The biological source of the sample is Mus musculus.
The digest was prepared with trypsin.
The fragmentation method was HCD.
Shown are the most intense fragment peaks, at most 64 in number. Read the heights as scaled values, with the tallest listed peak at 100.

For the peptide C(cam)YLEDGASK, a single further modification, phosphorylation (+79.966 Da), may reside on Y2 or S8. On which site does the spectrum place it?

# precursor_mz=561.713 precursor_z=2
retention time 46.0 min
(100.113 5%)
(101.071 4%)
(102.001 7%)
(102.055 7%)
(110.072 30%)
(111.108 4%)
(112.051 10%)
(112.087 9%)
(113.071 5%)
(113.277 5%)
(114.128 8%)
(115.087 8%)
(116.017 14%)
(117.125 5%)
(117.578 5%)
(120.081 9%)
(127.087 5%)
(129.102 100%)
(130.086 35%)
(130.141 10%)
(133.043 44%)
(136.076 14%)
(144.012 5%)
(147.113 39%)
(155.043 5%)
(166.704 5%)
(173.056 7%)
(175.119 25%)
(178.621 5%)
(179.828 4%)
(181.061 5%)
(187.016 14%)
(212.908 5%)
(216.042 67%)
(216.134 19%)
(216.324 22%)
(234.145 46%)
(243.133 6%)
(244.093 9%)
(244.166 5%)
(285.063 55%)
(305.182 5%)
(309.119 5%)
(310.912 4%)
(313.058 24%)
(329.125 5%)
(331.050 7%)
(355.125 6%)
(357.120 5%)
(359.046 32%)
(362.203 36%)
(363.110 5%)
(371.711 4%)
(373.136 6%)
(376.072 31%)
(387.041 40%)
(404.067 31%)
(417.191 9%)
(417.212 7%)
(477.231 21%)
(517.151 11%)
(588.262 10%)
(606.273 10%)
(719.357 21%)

The modification lies on Y2, hence C(cam)Y(ph)LEDGASK. The ion evidence from y2 at 234.145, y4 at 362.203 and b2 at 404.067 matches a modified Y2 and not a modification on S8.

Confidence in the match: 99%
Peak identities: Imm-E = 102.055, y1-H2O = 129.102, y1-NH3 = 130.086, a1 = 133.043, Imm-Y = 136.076, y1 = 147.113, Imm-Y(ph) = 216.042, y2-H2O = 216.134, y2 = 234.145, int(DGA) = 244.093, y3 = 305.182, y4 = 362.203, int(EDGA) = 373.136, a2 = 376.072, b2 = 404.067, y5 = 477.231, b3 = 517.151, y6-H2O = 588.262, y6 = 606.273, y7 = 719.357